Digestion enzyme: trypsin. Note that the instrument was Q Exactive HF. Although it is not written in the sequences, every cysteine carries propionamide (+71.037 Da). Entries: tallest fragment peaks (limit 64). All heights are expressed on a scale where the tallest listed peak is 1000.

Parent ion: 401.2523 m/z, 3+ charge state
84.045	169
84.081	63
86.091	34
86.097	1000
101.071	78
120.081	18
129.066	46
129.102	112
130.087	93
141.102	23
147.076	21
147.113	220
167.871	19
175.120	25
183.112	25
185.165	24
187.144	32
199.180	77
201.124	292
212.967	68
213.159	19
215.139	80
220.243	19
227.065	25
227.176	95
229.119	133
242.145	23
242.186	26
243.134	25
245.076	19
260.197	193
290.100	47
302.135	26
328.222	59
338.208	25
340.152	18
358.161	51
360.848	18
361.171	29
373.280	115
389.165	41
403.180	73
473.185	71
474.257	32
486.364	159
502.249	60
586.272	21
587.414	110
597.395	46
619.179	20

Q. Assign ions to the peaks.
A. [(147.113, "y1"), (260.197, "y2"), (373.280, "y3"), (187.144, "y3(2+)"), (486.364, "y4"), (587.414, "y5"), (201.124, "b2"), (403.180, "b4"), (502.249, "b5"), (129.102, "y1-H2O"), (130.087, "y1-NH3"), (242.186, "y2-H2O"), (183.112, "b2-H2O"), (474.257, "a5"), (185.165, "int. VL-CO"), (199.180, "int. LL-CO"), (213.159, "int. VL"), (215.139, "int. LT"), (227.176, "int. LL"), (290.100, "int. SSD"), (302.135, "int. SDV"), (328.222, "int. LTL"), (389.165, "int. SSDV"), (84.081, "Imm-K-NH3"), (86.097, "Imm-L/I")]

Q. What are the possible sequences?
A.
1. LSSDVLTLLIK (confidence 99%)

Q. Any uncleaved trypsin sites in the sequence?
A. None.

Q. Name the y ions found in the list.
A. y1, y2, y3, y4 and y5.